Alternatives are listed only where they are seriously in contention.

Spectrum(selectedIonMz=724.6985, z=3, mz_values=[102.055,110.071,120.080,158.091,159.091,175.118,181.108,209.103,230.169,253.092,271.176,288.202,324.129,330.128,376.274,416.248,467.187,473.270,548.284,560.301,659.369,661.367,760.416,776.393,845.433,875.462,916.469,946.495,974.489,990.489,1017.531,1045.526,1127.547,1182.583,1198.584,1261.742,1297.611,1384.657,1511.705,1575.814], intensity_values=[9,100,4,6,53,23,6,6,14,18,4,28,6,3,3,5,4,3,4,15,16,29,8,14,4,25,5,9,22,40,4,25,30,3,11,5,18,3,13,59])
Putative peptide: (+229.16)-WGSVEWAHDVDLMELR, very strong
Mods: a TMT 6/10/11-plex tag on the N-terminus
Bond coverage: 14 of 15
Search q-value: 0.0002
Neutral mass: 2171.074 Da
Fragment annotation:
175.118  y1
288.202  y2
548.284  y4
661.367  y5
776.393  y6
875.462  y7
990.489  y8
1127.547  y9
1198.584  y10
1384.657  y11
416.248  b1
473.270  b2
560.301  b3
659.369  b4
974.489  b6
1045.526  b7
1182.583  b8
1297.611  b9
1511.705  b11
158.091  y1-NH3
271.176  y2-NH3
946.495  a6
1017.531  a7
181.108  int AH-CO
209.103  int AH
253.092  int HD
324.129  int AHD
330.128  int DVD
467.187  int HDVD
102.055  immonium E
110.071  immonium H
159.091  immonium W
230.169  whole tag

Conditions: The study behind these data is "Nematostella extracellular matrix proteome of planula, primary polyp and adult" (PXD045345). Sample: Nematostella vectensis. Sample details: material: decellularized mesoglea (extracellular matrix). Proteins were digested with trypsin. The instrument used was Q Exactive.